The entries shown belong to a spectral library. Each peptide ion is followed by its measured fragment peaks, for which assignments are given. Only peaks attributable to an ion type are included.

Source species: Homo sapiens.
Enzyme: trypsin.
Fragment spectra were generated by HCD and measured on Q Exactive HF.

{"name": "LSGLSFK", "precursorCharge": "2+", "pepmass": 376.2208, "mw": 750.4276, "mz_array": [84.081, 86.097, 120.081, 129.102, 130.086, 143.118, 147.112, 171.113, 173.128, 201.123, 240.133, 258.144, 294.179, 381.211, 551.317, 638.345], "intensity_array": [9, 100, 21, 11, 5, 3, 8, 2, 10, 4, 3, 4, 5, 5, 3, 5], "ann": ["imm(K-17)", "imm(L/I)", "imm(F)", "y1-18", "y1-17", "int GL-28", "y1", "int GL", "a2", "b2", "b3-18", "b3", "y2", "y3", "y5", "y6"]}
Match confidence: almost certain

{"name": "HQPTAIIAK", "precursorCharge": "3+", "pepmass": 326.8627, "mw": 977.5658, "mz_array": [70.066, 74.061, 84.045, 84.081, 86.097, 101.107, 110.071, 129.102, 130.086, 147.113, 157.133, 185.128, 199.180, 200.139, 201.123, 218.149, 223.610, 226.117, 227.174, 232.616, 248.114, 249.097, 266.124, 298.211, 331.233, 444.317, 446.213, 515.353, 517.253, 535.263], "intensity_array": [26, 5, 4, 23, 100, 2, 13, 30, 16, 29, 5, 5, 5, 3, 6, 23, 9, 3, 2, 4, 2, 7, 28, 2, 13, 4, 4, 3, 2, 4], "ann": ["imm(P)", "y1(2+)", "imm(Q-17)", "imm(K-17)", "imm(L/I)", "imm(K)", "imm(H)", "y1-18", "y1-17", "y1", "int AI-28", "int AI", "int II-28", "y2-18", "y2-17", "y2", "b4-18(2+)", "int QP", "int II", "b4(2+)", "b2-18", "b2-17", "b2", "int AII", "y3", "y4", "b4-18", "y5", "b5-18", "b5"]}
Match confidence: almost certain